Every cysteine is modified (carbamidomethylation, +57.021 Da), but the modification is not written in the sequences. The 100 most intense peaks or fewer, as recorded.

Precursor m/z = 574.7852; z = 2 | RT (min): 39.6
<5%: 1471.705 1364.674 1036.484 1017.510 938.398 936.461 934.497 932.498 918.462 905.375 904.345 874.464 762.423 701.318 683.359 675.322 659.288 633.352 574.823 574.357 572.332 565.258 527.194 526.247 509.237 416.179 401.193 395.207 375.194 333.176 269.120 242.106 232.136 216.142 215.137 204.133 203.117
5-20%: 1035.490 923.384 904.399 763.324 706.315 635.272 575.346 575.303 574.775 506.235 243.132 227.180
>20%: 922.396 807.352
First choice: LLDTAEMAER, 0.99
Formula: C47H81N13O18S
Mass error: +1.3 ppm
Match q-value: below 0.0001
Protein match: dihydrofolate reductase (dhfr, A0A8C7Q3Y5)
Species: Oncorhynchus mykiss
Measured neutral mass: 1147.556 Da
Order not fixed by the main ion series: A8-R10
Peak annotations: 375.19 = y3 | 506.24 = y4 | 509.24 = y9-H2O²⁺ | 635.27 = y5 | 706.32 = y6 | 807.35 = y7 | 904.40 = y8-H2O | 905.38 = y8-NH3 | 922.40 = y8 | 1035.49 = y9

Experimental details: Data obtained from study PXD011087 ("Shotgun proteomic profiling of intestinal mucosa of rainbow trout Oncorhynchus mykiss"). Sampled organism(s): Oncorhynchus mykiss. The protease here was trypsin. Instrument for these spectra: TripleTOF 5600.